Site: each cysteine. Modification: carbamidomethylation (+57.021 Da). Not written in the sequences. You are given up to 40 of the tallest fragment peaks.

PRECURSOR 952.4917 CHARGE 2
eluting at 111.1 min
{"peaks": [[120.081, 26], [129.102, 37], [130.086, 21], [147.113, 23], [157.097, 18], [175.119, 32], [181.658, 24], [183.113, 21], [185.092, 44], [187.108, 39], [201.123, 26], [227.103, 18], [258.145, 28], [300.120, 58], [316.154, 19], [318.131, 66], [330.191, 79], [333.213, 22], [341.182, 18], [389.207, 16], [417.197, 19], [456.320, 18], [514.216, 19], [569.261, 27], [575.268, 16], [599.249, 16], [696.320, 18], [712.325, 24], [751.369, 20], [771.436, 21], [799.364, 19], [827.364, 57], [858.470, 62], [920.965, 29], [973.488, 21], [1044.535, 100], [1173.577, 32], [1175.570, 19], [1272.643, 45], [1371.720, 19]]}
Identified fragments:
immonium F 120.081
y(1) 175.119
internal GIS 258.145
internal DSP 300.120
y(7) 771.436
y(8) 858.470
y(9) 973.488
y(10) 1044.535
y(11) 1173.577
y(12) 1272.643
y(13) 1371.720
Best candidate: GGISAFVVEADSPGITVER, 90%
PTMs: none
Molecular formula: C83H134N22O29
Theoretical neutral mass: 1902.9687 Da
Mass error: +0.1 ppm
Protein match: Probable acyl-CoA dehydrogenase FadE10 (fadE10, P9WQF7)
Protein positions: 227-245
Species: Mycobacterium tuberculosis
Order not shown by the fragments: G1-F6, P13-E18

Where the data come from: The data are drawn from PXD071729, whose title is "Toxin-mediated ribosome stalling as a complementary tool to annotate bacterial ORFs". The sample analysed here came from Mycobacterium tuberculosis H37Rv. Proteolysis: trypsin. Data acquired on Orbitrap Eclipse.